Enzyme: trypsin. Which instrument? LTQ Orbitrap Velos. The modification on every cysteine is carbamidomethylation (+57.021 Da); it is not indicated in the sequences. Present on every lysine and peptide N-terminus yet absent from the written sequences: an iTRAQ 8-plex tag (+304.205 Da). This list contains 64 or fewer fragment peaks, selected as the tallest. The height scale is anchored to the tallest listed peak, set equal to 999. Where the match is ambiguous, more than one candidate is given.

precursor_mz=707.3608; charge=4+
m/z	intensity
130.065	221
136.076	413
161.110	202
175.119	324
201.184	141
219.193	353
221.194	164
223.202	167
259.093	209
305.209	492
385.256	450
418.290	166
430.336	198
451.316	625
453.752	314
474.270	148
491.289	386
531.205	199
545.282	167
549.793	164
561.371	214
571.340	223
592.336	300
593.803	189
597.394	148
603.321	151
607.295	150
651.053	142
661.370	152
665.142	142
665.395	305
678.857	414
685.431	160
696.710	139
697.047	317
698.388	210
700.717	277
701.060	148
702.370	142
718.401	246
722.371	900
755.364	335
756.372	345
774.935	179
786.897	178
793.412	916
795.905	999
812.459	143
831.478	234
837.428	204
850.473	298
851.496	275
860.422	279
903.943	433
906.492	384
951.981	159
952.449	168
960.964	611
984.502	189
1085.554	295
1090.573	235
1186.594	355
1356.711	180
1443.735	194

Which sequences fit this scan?
WTSNLNSEFSGLTTFEHWPIR, 99%

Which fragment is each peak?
{"175.119": "y1+", "385.256": "y3+", "571.340": "y4+", "837.428": "y6+", "984.502": "y7+", "1085.554": "y8+", "1186.594": "y9+", "593.803": "y9++", "1356.711": "y11+", "678.857": "y11++", "1443.735": "y12+", "722.371": "y12++", "795.905": "y13++", "860.422": "y14++", "903.943": "y15++", "960.964": "y16++", "491.289": "b1+", "592.336": "b2+", "793.412": "b4+", "906.492": "b5+", "786.897": "y13-H2O++", "952.449": "y16-NH3++", "661.370": "b3-H2O+"}

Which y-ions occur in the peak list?
y1, y3, y4, y6, y7, y8, y9, y11, y12, y13, y14, y15 and y16.

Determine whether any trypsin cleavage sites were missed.
No missed sites.